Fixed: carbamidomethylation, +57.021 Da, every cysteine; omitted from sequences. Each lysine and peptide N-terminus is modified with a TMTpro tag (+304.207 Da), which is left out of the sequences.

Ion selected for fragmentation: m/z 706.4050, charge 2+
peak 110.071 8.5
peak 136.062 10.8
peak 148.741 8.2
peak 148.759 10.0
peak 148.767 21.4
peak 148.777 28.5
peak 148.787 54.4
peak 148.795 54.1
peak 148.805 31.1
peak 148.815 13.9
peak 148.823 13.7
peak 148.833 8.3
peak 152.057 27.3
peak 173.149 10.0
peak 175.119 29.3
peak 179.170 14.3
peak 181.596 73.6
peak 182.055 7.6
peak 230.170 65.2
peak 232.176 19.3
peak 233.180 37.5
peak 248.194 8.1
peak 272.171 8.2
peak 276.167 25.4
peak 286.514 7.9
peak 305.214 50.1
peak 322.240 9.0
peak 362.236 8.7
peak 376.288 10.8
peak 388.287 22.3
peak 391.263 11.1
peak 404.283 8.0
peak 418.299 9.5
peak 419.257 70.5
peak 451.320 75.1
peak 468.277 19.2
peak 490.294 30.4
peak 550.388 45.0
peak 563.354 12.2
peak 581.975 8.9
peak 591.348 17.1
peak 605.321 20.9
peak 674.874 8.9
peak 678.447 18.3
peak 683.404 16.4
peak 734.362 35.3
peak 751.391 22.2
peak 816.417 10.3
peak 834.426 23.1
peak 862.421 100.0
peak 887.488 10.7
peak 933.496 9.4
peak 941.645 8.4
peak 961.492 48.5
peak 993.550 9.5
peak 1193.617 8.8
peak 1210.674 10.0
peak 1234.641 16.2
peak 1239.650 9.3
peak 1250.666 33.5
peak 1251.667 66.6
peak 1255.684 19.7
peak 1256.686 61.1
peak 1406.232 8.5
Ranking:
1. NAS[+27.9949]EQVK (0.90)
Chemical formula: C48[13C]14H104N12[15N]4O20
Precursor mass error: -0.7 ppm
Backbone bonds with an ion: 6 of 6
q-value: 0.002
Protein's organism: Mus musculus
Order not shown by the fragments: none
Assigned peaks: 305.214 -> cleaved tag; 391.263 -> a1; 419.257 -> b1; 451.320 -> y1; 490.294 -> b2; 550.388 -> y2; 605.321 -> b3; 678.447 -> y3; 734.362 -> b4; 834.426 -> a5; 862.421 -> b5; 933.496 -> a6; 961.492 -> b6; 993.550 -> y6

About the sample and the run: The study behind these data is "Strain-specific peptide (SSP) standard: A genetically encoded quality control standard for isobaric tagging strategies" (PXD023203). Taxon: Mus musculus. Sample details: material: liver; mixed channels: liver from 8 mouse strains (129S1/SvImJ, A/J, C57BL/6J, CAST/EiJ, NOD/ShiLtJ, NZO/HlLtJ, PWK/PhJ, WSB/EiJ). The digesting enzyme was trypsin. The instrument in this experiment was Orbitrap Eclipse; ions were fragmented by HCD.